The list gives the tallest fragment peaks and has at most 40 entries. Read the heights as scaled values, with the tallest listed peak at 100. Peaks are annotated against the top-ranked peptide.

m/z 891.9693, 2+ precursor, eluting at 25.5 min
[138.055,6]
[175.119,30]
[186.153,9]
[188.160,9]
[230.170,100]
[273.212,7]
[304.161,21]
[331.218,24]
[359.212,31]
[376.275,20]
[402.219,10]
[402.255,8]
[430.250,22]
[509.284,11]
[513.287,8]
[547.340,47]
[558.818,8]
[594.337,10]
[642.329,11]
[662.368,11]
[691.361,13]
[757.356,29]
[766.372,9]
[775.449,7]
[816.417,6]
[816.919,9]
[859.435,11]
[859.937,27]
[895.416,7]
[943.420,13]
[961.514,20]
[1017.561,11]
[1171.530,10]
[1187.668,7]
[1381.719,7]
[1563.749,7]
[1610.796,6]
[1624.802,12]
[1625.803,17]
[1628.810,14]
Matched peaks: 175.12 is y1 | 304.16 is y2 | 766.37 is y6 | 895.42 is y7 | 1381.72 is y9 | 691.36 is y9(2+) | 402.22 is b2 | 1017.56 is b5 | 509.28 is b5(2+) | 558.82 is b6(2+) | 1187.67 is b7 | 594.34 is b7(2+) | 230.17 is cleaved tag
Leading candidate: [TMT6plex]-GDK[TMT6plex]EEVAYEER
Probability: 0.99
PTMs: a TMT 6/10/11-plex tag on the N-terminus and a TMT 6/10/11-plex tag on K3
Elemental formula: C71[13C]8H125N17[15N]2O27
Theoretical neutral mass: 1781.9201 Da
Mass error: +2.2 ppm
Explained intensity: 38%
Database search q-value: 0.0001
Source protein: Heme-binding protein 1 (HEBP1, Q9NRV9)
Residues: 24-34
Stretches of unproven order: G1-D2, K3-E4, Y8-E9
Likely co-fragmented peptide: [TMT6plex]-EAM[Oxidation]EDGEIDGNK[TMT6plex], 2+, precursor 891.44. Ions: 376.28 is y1 | 430.25 is b2 | 547.34 is y3 | 662.37 is y4 | 775.45 is y5 | 961.51 is y7

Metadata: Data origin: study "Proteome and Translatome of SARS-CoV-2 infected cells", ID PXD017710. Taxon: Homo sapiens. The sample: run type: fraction series; material: cells; fraction: 1. Protease: trypsin. The measurements used Q Exactive HF as the mass spectrometer and HCD for fragmentation.